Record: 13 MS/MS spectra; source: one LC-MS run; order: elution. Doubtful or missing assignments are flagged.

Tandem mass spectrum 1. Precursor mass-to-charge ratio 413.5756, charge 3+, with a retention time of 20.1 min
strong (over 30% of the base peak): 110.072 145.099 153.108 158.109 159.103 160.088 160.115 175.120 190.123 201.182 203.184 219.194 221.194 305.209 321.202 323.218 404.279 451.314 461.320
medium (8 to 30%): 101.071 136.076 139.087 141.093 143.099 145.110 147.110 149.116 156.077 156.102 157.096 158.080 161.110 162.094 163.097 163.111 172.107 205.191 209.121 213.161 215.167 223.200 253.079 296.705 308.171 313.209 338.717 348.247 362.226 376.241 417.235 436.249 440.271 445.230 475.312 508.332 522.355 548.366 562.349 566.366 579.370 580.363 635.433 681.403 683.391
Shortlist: {"HGLHLTEK[iTRAQ8plex]": "75%", "another sequence or form": "25%"}
Assigned peaks:
451.314	y(1)
110.072	H immonium
445.230	b(4)
562.349	y(2)-H2O
308.171	b(3)
417.235	a(4)
580.363	y(2)
681.403	y(3)

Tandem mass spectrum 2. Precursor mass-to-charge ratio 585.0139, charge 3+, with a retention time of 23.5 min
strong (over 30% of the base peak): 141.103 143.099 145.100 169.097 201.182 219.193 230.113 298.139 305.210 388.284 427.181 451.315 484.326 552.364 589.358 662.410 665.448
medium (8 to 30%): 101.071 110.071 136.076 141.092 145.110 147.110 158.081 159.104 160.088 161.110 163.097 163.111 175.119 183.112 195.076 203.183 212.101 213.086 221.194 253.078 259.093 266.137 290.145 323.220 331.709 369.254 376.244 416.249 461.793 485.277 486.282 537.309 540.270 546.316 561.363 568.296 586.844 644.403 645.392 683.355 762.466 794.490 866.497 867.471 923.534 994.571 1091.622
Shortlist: {"TQK[iTRAQ8plex]PAEELTK[iTRAQ8plex]": "99%"}
Formula: C63[13C]14H133N19[15N]2O24; Monoisotopic mass: 1752.0243 Da; Intensity explained: 41%; Cleavages seen: 8 of 9; Stretches of unproven order: T1-Q2
Assigned peaks:
552.364	y(2)
451.315	y(1)
305.210	cleaved tag
230.113	b(2)
662.410	b(3)
665.448	y(3)
427.181	int. PAEE
298.139	int. PAE
794.490	y(4)
331.709	b(3)(2+)
1091.622	y(7)
923.534	y(5)
546.316	y(7)(2+)
994.571	y(6)
762.466	y(8)(2+)
644.403	b(3)-H2O
213.086	b(2)-NH3
212.101	b(2)-H2O
645.392	b(3)-NH3
537.309	y(7)-H2O(2+)
101.071	Q immonium

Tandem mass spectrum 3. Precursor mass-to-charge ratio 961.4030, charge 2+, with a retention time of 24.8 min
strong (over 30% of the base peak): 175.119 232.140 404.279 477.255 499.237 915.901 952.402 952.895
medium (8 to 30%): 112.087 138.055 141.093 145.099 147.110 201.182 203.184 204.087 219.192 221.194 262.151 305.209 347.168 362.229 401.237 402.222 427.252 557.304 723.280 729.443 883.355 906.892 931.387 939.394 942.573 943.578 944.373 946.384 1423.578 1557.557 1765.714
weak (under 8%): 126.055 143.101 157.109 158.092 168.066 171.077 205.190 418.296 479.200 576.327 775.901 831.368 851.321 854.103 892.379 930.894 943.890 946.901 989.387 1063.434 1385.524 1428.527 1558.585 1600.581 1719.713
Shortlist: {"[iTRAQ8plex]-GDVC[Carbamidomethyl]TGNSYYGC[Carbamidomethyl]SR with a sodium ion in place of a proton (+21.982 Da); the site is not settled": "90%"}
Assigned peaks:
952.895	precursor-NH3(2+)
499.237	b(2)
175.119	y(1)
952.402	precursor-H2O(2+)
1423.578	y(12)
362.229	b(1)
262.151	y(2)
112.087	R-NH3 immonium
158.092	y(1)-NH3
479.200	y(4)
157.109	y(1)-H2O
989.387	y(8)-NH3
892.379	y(7)
1063.434	y(9)

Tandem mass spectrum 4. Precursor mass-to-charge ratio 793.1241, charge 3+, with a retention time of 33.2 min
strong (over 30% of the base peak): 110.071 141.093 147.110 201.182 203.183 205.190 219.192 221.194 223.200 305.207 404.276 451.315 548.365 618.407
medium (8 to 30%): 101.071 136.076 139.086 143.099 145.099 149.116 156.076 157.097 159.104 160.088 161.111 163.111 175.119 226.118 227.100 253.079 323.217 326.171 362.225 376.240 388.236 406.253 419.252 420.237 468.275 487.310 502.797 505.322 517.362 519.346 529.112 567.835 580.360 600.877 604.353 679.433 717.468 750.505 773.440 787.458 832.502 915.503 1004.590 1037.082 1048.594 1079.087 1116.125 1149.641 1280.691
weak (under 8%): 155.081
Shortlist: {"[iTRAQ8plex]-TVLVDSEEYGK[iTRAQ8plex]PK[iTRAQ8plex]": "99%"}
Formula: C86[13C]21H177N24[15N]3O32; Monoisotopic mass: 2376.3669 Da; Intensity explained: 22%; Cleavages seen: 9 of 12; Stretches of unproven order: S6-E8, G10-K11
Assigned peaks:
548.365	y(2)
451.315	y(1)
618.407	b(3)
505.322	b(2)
136.076	Y immonium
406.253	b(1)
832.502	b(5)
717.468	b(4)
915.503	b(11)(2+)
773.440	y(8)(2+)
787.458	precursor-NH3(3+)
600.877	y(5)(2+)
519.346	y(4)(2+)
487.310	b(2)-H2O

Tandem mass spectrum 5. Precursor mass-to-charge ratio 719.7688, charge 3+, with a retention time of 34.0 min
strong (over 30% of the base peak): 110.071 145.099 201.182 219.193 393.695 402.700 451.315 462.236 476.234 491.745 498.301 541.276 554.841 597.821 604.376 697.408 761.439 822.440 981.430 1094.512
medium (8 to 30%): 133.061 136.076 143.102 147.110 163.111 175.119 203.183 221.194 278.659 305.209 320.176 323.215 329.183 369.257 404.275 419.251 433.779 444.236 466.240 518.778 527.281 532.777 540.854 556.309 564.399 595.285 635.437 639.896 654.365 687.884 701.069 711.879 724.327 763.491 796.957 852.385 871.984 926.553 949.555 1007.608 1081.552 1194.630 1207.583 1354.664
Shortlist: {"[iTRAQ8plex]-K[iTRAQ8plex]EELVADQALK[iTRAQ8plex] with an M+1 precursor": "99%"}
Formula: C75[13C]21H166N23[15N]3O28; Monoisotopic mass: 2155.2980 Da; Intensity explained: 26%; Cleavages seen: 10 of 10; Stretches of unproven order: none
Assigned peaks:
554.841	b(4)(2+)
451.315	y(1)
498.301	b(3)(2+)
697.408	b(7)(2+)
604.376	b(5)(2+)
761.439	b(8)(2+)
564.399	y(2)
305.209	cleaved tag
639.896	b(6)(2+)
635.437	y(3)
796.957	b(9)(2+)
949.555	y(6)
433.779	b(2)(2+)
369.257	b(1)(2+)
763.491	y(4)

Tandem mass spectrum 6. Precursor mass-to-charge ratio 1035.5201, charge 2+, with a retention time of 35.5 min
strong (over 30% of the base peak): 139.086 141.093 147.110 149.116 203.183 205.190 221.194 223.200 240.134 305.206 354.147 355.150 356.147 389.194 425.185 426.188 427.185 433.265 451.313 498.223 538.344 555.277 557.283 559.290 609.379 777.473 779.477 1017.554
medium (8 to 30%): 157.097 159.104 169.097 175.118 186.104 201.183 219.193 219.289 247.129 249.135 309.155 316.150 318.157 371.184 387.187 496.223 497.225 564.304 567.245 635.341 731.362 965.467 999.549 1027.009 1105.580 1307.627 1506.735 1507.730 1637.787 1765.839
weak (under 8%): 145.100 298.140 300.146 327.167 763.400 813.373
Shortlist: {"[iTRAQ8plex]-QMAQSDANQINNLYR": "75%", "another sequence or form": "25%"}
Assigned peaks:
433.265	b(1)
564.304	b(2)
1105.580	y(9)
175.118	y(1)
1637.787	y(14)
635.341	b(3)
1027.009	precursor-NH3(2+)
1507.730	y(13) M+1
1506.735	y(13)
1307.627	y(11)
965.467	b(6)
763.400	b(4)

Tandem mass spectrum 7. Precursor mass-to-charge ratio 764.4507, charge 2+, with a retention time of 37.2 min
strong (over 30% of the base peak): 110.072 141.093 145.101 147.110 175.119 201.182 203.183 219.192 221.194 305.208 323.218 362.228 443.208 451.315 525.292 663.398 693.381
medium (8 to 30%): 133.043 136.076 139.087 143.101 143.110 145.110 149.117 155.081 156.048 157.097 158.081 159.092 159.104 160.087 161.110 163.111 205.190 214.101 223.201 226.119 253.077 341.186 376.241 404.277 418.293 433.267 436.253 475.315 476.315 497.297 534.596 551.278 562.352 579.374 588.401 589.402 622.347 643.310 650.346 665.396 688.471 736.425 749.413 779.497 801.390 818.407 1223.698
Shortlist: {"[iTRAQ8plex]-MDVVSIQK[iTRAQ8plex]": "85%", "another sequence or form": "15%"}
Formula: C53[13C]14H118N16[15N]2O19S; Monoisotopic mass: 1526.8952 Da; Intensity explained: 10%; Cleavages seen: 6 of 7; Stretches of unproven order: S5-I6
Assigned peaks:
451.315	y(1)
551.278	b(2)
436.253	b(1)
650.346	b(3)
749.413	b(4)
562.352	y(2)-NH3
579.374	y(2)
622.347	a(3)
779.497	y(4)

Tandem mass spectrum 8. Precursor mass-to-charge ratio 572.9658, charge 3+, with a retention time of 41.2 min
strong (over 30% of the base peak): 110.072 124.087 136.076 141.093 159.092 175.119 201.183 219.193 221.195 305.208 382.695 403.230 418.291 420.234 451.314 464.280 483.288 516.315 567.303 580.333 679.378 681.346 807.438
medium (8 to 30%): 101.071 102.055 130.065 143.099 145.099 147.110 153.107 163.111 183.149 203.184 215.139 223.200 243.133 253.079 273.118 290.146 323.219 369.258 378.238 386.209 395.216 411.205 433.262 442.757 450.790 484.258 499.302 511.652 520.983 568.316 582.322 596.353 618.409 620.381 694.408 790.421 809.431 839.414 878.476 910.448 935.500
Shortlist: {"[iTRAQ8plex]-DFNTGAQYIIDR": "99%"}
Formula: C69[13C]7H117N20[15N]O24; Monoisotopic mass: 1715.8786 Da; Intensity explained: 39%; Cleavages seen: 11 of 11; Stretches of unproven order: none
Assigned peaks:
175.119	y(1)
420.234	b(1)
679.378	y(5)
516.315	y(4)
136.076	Y immonium
403.230	y(3)
681.346	b(3)
567.303	b(2)
807.438	y(6)
839.414	b(5)
790.421	y(6)-NH3
935.500	y(8)
290.146	y(2)
101.071	Q immonium
395.216	y(6)-H2O(2+)
878.476	y(7)
273.118	y(2)-NH3
386.209	y(3)-NH3
910.448	b(6)

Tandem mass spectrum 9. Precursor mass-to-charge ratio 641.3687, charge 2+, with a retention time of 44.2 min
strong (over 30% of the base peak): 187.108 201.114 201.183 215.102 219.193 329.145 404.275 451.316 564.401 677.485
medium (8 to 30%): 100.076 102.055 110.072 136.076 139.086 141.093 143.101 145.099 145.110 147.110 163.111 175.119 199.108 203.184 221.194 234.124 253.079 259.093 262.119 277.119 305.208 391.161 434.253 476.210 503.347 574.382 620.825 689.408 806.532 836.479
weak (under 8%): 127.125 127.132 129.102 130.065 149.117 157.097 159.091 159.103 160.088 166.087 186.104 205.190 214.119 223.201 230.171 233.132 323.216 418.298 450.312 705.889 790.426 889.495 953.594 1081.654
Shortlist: {"DVNFELIK[iTRAQ8plex]": "99%"}
Formula: C52[13C]7H96N13[15N]O17; Monoisotopic mass: 1280.7283 Da; Intensity explained: 35%; Cleavages seen: 6 of 7; Stretches of unproven order: D1-V2
Assigned peaks:
451.316	y(1)
187.108	a(2)
564.401	y(2)
329.145	b(3)
215.102	b(2)
677.485	y(3)
391.161	int. NFE
806.532	y(4)
476.210	b(4)
102.055	E immonium
953.594	y(5)

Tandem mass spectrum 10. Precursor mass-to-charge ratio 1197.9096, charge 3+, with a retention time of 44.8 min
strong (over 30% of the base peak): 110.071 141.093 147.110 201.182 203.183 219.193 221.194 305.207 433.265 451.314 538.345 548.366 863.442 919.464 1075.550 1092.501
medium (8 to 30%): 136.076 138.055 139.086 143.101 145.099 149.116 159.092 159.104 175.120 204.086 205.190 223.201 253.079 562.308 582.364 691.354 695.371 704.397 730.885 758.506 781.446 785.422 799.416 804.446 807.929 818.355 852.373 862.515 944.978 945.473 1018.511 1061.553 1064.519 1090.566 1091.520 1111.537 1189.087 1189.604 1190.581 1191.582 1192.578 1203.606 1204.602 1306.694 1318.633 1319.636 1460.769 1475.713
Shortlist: {"[iTRAQ8plex]-RQDLEDSLQAHQYFADANEAESWMK[iTRAQ8plex] with an M+1 precursor": "35%", "[iTRAQ8plex]-RQDLEDSLQAHQYFADAN[Deamidated]EAESWMK[iTRAQ8plex]": "35%", "another sequence or form": "30%"}
Assigned peaks for the first candidate:
451.314	y(1)
110.071	H immonium
863.442	b(12)(2+)
1092.501	y(16)-H2O(2+)
1061.553	b(6)
799.416	b(11)(2+)
136.076	Y immonium
159.092	W immonium
1191.582	precursor-H2O(3+)
704.397	b(3)
695.371	b(9)(2+)
1111.537	b(16)(2+)
1460.769	b(10)
945.473	b(13)(2+) M+1
730.885	b(10)(2+)
1018.511	b(14)(2+)
582.364	y(2)
944.978	b(13)(2+)

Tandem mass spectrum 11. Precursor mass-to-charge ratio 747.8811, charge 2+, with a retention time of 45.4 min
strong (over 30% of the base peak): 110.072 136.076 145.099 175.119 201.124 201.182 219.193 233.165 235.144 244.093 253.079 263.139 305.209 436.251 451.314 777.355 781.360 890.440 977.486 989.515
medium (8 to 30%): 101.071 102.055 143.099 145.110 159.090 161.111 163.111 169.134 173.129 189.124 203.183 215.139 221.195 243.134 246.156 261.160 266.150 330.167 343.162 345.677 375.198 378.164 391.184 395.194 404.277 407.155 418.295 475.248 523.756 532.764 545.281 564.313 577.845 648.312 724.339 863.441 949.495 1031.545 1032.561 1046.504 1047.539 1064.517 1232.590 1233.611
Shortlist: {"[iTRAQ8plex]-MQC[Carbamidomethyl]GPVSLEAV": "90%"}
Formula: C56[13C]7H107N16[15N]O20S2; Monoisotopic mass: 1493.7525 Da; Intensity explained: 17%; Cleavages seen: 7 of 10; Stretches of unproven order: P5-V6, L8-E9, A10-V11
Assigned peaks:
781.360	b(4)
977.486	b(6)
436.251	b(1)
1046.504	b(7)-H2O
564.313	b(2)
724.339	b(3)
189.124	y(2)
102.055	E immonium
1064.517	b(7)
949.495	a(6)
101.071	Q immonium

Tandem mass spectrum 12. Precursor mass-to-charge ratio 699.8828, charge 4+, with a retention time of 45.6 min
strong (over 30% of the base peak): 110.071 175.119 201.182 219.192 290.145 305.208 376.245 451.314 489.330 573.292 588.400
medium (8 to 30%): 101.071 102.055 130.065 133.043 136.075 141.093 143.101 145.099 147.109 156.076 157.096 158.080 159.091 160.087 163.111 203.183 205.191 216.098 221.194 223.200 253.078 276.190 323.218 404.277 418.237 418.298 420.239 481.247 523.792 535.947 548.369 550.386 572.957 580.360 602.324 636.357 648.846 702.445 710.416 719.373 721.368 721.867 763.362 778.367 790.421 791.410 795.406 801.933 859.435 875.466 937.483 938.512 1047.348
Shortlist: {"[iTRAQ8plex]-AIVNTNEFSQAIHQEVC[Carbamidomethyl]VK[iTRAQ8plex] with an M+1 precursor": "98%"}
Formula: C108[13C]14H199N33[15N]2O37S; Monoisotopic mass: 2794.4897 Da; Intensity explained: 33%; Cleavages seen: 11 of 18; Stretches of unproven order: T5-E7, S9-I12, H13-Q14, E15-V16
Assigned peaks:
451.314	y(1)
489.330	b(2)
110.071	H immonium
376.245	b(1)
588.400	b(3)
710.416	y(3)
702.445	b(4)
102.055	E immonium
550.386	y(2)
602.324	y(7)(2+)
101.071	Q immonium
801.933	y(11)(2+)
133.043	C(cam) immonium
938.512	y(5)
875.466	y(12)(2+)

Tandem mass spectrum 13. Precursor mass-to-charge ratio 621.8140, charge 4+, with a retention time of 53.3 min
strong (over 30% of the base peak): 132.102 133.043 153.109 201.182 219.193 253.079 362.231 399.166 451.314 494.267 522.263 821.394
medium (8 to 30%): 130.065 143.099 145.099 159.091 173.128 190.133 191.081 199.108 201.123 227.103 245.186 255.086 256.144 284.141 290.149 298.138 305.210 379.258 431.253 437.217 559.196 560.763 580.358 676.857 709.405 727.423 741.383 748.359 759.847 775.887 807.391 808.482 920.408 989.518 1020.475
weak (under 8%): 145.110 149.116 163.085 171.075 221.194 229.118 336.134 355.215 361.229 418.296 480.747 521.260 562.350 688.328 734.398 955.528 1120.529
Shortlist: {"[iTRAQ8plex]-GC[Carbamidomethyl]PEGDK[iTRAQ8plex]EC[Carbamidomethyl]PWDISLL": "99%"}
Formula: C94[13C]14H170N26[15N]2O34S2; Monoisotopic mass: 2483.2286 Da; Intensity explained: 38%; Cleavages seen: 10 of 15; Stretches of unproven order: P3-E4, G5-D6, P10-D12, I13-S14
Assigned peaks:
522.263	b(2)
399.166	int. PWD
362.231	b(1)
132.102	y(1)
133.043	C(cam) immonium
494.267	a(2)
821.394	b(9)(2+)
741.383	b(8)(2+)
245.186	y(2)
1020.475	b(12)(2+)
559.196	int. C[Carbamidomethyl]PWD
676.857	b(7)(2+)
920.408	b(6)
159.091	W immonium
748.359	b(4)
1120.529	b(14)(2+)
734.398	int. EGDK[iTRAQ8plex]

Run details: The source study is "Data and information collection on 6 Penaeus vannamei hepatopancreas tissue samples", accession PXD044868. Derived from Penaeus vannamei. Sample details: material: hepatopancreas; treatment: white spot syndrome virus infection; time: 12 h post infection. Proteolysis was carried out with trypsin. The instrument used was Q Exactive HF.